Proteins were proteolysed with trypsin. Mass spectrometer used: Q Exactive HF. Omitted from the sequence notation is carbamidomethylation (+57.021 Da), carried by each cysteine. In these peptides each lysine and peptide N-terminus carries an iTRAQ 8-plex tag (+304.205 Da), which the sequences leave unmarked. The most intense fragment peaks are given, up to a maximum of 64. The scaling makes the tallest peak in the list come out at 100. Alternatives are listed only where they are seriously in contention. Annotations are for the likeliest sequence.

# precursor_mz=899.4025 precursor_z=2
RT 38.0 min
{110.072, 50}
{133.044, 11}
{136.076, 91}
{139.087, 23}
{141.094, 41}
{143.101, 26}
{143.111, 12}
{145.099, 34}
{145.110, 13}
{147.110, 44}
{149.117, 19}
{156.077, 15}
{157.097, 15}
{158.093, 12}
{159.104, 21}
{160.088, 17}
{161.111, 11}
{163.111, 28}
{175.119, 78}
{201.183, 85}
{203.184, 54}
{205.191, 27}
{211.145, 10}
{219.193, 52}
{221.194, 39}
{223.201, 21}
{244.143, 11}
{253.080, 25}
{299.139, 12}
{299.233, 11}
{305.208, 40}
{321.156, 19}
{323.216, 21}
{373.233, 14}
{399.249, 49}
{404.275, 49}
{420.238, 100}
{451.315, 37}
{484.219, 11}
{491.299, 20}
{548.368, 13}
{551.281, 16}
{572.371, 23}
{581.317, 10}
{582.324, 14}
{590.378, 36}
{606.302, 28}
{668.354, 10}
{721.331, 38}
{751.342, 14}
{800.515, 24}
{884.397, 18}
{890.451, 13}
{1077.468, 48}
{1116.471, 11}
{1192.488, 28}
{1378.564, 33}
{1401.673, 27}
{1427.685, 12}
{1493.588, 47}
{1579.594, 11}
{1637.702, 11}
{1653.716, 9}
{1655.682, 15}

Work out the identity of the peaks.
  175.119 y1
  751.342 y5
  1077.468 y7
  1192.488 y8
  1378.564 y10
  420.238 b1
  606.302 b3
  721.331 b4
  884.397 b5
  158.093 y1-17
  321.156 y2-17
  484.219 y3-17
  1116.471 b7-18
  136.076 imm(Y)

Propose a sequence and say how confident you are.
1. DADDYYSYYYR (very high, 99%)

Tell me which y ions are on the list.
y1, y5, y7, y8 and y10.